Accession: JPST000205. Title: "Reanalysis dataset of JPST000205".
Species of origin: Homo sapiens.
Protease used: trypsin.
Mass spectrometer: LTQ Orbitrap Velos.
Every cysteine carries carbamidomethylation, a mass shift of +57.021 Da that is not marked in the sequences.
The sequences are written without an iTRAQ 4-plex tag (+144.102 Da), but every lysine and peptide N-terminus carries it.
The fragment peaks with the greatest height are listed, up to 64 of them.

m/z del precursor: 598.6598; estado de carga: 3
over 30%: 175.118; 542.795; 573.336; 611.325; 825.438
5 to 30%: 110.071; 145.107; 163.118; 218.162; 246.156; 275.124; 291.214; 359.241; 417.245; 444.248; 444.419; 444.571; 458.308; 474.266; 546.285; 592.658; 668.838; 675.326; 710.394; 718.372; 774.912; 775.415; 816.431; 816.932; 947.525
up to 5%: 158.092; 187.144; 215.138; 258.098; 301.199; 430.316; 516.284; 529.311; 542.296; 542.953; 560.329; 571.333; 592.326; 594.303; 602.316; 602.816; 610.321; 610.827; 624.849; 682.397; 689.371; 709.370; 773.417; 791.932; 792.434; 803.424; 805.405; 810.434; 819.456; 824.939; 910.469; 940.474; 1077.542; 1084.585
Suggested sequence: TLVDHHKEELER - high, 99%
PTMs: only the fixed ones | Calculated mass: 1792.9675 Da | Precursor error: -5.5 ppm | Bond coverage: 10 of 11 | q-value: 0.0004 | Protein's organism: Homo sapiens
Peak annotations:
- H immonium, 110.071
- whole tag, 145.107
- y1-NH3, 158.092
- y1, 175.118
- a1, 218.162
- b1, 246.156
- int(HH), 275.124
- b2, 359.241
- y3, 417.245
- a3, 430.316
- b3, 458.308
- y6²⁺, 474.266
- y7²⁺, 542.795
- y4, 546.285
- b7²⁺, 560.329
- b4, 573.336
- parent-H2O³⁺, 592.658
- y8-H2O²⁺, 602.316
- y8-NH3²⁺, 602.816
- y8²⁺, 611.325
- b8²⁺, 624.849
- y9²⁺, 668.838
- y5, 675.326
- a5, 682.397
- b9²⁺, 689.371
- y10-H2O²⁺, 709.370
- b5, 710.394
- y10²⁺, 718.372
- y11²⁺, 774.912
- y11²⁺ isotope, 775.415
- b11²⁺, 810.434
- y6, 947.525
- y7, 1084.585